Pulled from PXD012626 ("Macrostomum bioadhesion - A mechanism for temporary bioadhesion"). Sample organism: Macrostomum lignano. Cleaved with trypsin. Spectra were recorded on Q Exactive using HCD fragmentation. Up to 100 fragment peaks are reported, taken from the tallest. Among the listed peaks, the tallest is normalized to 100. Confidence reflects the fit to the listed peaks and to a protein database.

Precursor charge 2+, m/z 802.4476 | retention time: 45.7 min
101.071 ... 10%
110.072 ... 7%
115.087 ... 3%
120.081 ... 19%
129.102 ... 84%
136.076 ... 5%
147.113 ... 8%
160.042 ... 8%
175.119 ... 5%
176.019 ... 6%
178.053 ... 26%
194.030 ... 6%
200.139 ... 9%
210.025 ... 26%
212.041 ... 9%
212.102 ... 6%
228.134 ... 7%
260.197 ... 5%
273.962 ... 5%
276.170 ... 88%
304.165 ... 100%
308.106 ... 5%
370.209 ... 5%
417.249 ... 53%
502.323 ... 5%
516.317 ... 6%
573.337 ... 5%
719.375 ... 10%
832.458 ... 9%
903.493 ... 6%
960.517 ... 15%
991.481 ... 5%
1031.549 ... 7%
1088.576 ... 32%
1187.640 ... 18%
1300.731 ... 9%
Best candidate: [Carbamidomethyl]-VFLVGAGALGC[Carbamidomethyl]ELLK
Est. probability: 75%
Measured neutral mass: 1602.881 Da
Ions assigned: 304.17 -> b2, 276.17 -> a2, 129.10 -> a1, 417.25 -> b3, 1088.58 -> y11, 120.08 -> immonium F, 1187.64 -> y12, 960.52 -> y9, 719.38 -> y6, 832.46 -> y7, 1300.73 -> y13, 147.11 -> y1, 1031.55 -> y10, 228.13 -> internal VGA, 903.49 -> y8, 516.32 -> b4, 260.20 -> y2, 502.32 -> y4, 573.34 -> b5